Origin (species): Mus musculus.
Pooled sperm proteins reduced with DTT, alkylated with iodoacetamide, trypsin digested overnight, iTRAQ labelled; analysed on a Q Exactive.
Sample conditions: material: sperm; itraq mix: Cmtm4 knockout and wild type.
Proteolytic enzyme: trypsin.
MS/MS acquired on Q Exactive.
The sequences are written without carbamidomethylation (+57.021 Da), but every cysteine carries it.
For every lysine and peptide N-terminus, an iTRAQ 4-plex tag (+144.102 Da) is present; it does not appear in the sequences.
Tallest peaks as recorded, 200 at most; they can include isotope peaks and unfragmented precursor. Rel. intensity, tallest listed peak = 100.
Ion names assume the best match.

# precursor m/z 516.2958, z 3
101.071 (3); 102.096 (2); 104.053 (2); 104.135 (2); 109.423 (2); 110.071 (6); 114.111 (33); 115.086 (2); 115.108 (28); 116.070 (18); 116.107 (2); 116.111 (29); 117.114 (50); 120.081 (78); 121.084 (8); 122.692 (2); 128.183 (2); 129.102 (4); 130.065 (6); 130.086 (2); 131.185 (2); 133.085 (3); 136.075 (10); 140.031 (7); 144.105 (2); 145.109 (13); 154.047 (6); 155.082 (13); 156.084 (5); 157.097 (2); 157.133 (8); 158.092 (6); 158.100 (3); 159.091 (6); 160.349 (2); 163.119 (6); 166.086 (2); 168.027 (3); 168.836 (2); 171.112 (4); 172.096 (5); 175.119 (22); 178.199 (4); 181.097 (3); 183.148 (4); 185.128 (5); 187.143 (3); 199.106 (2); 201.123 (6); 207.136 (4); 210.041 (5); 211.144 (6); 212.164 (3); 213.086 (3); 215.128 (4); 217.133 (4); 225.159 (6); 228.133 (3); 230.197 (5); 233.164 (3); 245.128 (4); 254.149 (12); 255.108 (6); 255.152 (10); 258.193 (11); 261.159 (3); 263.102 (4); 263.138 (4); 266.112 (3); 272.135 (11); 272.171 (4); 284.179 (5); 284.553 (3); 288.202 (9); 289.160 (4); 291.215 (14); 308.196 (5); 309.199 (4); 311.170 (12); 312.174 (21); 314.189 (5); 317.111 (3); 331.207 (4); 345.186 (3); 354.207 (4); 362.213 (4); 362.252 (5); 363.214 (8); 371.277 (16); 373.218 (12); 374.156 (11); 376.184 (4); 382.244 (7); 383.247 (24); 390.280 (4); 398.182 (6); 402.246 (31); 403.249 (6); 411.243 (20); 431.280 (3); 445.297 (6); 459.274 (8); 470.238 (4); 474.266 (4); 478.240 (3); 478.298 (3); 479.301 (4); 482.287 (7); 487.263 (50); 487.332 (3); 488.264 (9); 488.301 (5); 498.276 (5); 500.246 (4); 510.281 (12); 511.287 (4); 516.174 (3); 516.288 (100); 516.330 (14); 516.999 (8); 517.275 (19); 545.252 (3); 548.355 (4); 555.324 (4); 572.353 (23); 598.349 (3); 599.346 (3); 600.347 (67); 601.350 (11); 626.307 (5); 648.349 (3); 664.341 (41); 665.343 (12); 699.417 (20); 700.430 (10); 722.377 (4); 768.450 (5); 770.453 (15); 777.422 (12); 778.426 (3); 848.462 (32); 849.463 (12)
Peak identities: 114.111: tag reporter, 115.108: tag reporter, 116.107: tag reporter, 116.111: tag reporter, 117.114: tag reporter, 120.081: imm. F, 121.084: imm. F iso1, 145.109: cleaved tag, 157.133: internal AI-CO, 158.092: y1-NH3+, 171.112: internal VA, 175.119: y1+, 185.128: internal AI, 228.133: internal NL, 230.197: a1+, 233.164: internal IF-CO, 258.193: b1+, 261.159: internal IF, 263.102: internal FD, 272.135: y2-NH3+, 289.160: y2+, 354.207: y9+++, 373.218: b2+, 376.184: internal IFD, 402.246: y3+, 403.249: y3+ iso1, 470.238: b3-NH3+, 474.266: y8++, 487.263: b3+, 488.264: b3+ iso1, 500.246: y4-NH3+, 572.353: a4+, 600.347: b4+, 601.350: b4+ iso1, 664.341: y5+, 665.343: y5+ iso1, 699.417: b5+, 770.453: b6+, 777.422: y6+, 778.426: y6+ iso1, 848.462: y7+, 849.463: y7+ iso1
Ranked matches:
* LDNLVAIFDINR [99%]
Chemical formula: C67[13C]3H115N18[15N]O20
Error: +1.2 ppm
Matched intensity: 51%
Precursor neutral mass: 1545.866 Da